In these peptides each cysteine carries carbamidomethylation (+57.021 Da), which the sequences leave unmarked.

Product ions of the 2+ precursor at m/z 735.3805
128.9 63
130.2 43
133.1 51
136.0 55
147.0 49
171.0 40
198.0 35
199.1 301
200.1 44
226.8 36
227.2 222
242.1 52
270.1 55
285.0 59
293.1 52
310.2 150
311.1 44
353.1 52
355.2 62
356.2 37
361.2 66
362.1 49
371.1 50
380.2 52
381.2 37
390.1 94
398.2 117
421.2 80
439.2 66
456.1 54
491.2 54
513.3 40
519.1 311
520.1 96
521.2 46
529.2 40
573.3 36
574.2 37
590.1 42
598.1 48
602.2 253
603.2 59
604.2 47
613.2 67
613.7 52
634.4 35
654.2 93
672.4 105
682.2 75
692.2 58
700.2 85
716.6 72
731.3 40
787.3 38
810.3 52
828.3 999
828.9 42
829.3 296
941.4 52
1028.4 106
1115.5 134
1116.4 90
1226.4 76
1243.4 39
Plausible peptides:
* ILQSSIPEYEYK, 99%
Modifications: none
Chemical formula: C68H104N14O22
Calculated monoisotopic mass: 1468.7450 Da
Precursor mass error: +1.0 ppm
Share of listed intensity explained: 50%
Cleavages seen: 10 of 11
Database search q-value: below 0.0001
Source protein: Transposase (Tery_3743, Q10Y78)
Location: 42-53
Neutral mass: 1468.746 Da
Stretches of unproven order: none
Peak labels:
828.3 y6
199.1 a2
602.2 y4
227.2 b2
310.2 y2
1115.5 y9
1028.4 y8
1116.4 y9 isotope
421.2 y3-H2O
1226.4 y10-NH3
439.2 y3
355.2 b3
603.2 y4 isotope
136.0 imm Y
810.3 y6-H2O
293.1 y2-NH3
941.4 y7
147.0 y1
529.2 b5
731.3 y5

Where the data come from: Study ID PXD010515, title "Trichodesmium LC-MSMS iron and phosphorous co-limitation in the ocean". Derived from Trichodesmium erythraeum IMS101. Digest: trypsin. Spectra were acquired on Orbitrap Fusion. Low-resolution MS/MS; allow 0.5 m/z on fragment masses.